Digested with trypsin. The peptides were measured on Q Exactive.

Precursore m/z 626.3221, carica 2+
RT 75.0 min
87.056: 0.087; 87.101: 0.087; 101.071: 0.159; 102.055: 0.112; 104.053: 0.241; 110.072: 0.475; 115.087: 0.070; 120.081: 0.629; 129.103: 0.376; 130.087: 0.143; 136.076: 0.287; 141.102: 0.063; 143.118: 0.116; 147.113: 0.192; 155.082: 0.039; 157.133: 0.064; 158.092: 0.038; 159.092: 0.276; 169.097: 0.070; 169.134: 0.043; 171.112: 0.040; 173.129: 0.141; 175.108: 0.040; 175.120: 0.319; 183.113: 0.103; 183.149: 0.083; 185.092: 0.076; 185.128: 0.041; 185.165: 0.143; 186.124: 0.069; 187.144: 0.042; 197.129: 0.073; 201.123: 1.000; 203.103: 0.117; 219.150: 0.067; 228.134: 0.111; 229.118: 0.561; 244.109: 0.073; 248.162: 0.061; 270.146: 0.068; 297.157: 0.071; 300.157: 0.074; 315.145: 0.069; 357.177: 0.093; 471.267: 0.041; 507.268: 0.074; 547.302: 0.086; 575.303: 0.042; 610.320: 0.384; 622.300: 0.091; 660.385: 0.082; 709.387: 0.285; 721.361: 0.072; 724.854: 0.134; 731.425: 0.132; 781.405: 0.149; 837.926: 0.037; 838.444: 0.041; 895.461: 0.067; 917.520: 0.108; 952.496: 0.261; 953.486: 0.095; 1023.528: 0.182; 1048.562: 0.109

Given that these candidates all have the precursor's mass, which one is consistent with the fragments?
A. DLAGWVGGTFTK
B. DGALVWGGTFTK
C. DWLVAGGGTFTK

A, that is, DLAGWVGGTFTK. Counting the matched b and y ions gives 10 for A, 5 for B and 3 for C.

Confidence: 99%
Assigned peaks:
m/z 120.08: Imm-F
m/z 129.10: y1-H2O
m/z 130.09: y1-NH3
m/z 147.11: y1
m/z 157.13: internal LA-CO
m/z 159.09: Imm-W
m/z 185.13: internal LA
m/z 201.12: a2
m/z 229.12: b2
m/z 244.11: internal GW
m/z 248.16: y2
m/z 300.16: b3
m/z 315.15: internal AGW
m/z 357.18: b4
m/z 610.32: y6
m/z 709.39: y7
m/z 895.46: y8
m/z 952.50: y9
m/z 1023.53: y10